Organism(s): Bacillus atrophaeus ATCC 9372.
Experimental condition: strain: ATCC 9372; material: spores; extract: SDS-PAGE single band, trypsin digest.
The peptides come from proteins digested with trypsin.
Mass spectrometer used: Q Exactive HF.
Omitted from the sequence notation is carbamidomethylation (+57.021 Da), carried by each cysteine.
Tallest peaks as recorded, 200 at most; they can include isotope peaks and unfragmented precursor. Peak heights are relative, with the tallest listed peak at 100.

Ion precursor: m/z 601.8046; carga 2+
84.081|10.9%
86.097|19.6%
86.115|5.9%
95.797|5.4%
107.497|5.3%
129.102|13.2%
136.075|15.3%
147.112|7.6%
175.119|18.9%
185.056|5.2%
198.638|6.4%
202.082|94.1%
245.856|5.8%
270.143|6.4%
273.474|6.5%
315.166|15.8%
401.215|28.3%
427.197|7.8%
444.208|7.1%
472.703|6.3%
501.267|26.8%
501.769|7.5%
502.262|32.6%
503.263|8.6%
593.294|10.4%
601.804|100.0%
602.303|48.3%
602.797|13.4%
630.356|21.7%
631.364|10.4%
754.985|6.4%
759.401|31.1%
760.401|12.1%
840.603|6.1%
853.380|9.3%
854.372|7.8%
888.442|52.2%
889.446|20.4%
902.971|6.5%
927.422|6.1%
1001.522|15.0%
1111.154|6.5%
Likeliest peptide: SNIEEKTPER
Est. probability: 99%
Modifications: none
Intensity explained: 79%
Bond coverage: 7 of 9
Neutral mass: 1201.595 Da
Fragment assignments: 175.119 [y1], 401.215 [y3], 502.262 [y4], 630.356 [y5], 759.401 [y6], 888.442 [y7], 1001.522 [y8], 501.267 [y8^2], 202.082 [b2], 315.166 [b3], 444.208 [b4], 185.056 [b2-NH3], 593.294 [precursor-NH3^2], 601.804 [precursor^2], 84.081 [Imm-K-NH3], 86.097 [Imm-L/I], 501.769 [y8^2 M+1], 503.263 [y4 M+1], 602.303 [precursor^2 M+1], 631.364 [y5 M+1], 760.401 [y6 M+1], 889.446 [y7 M+1]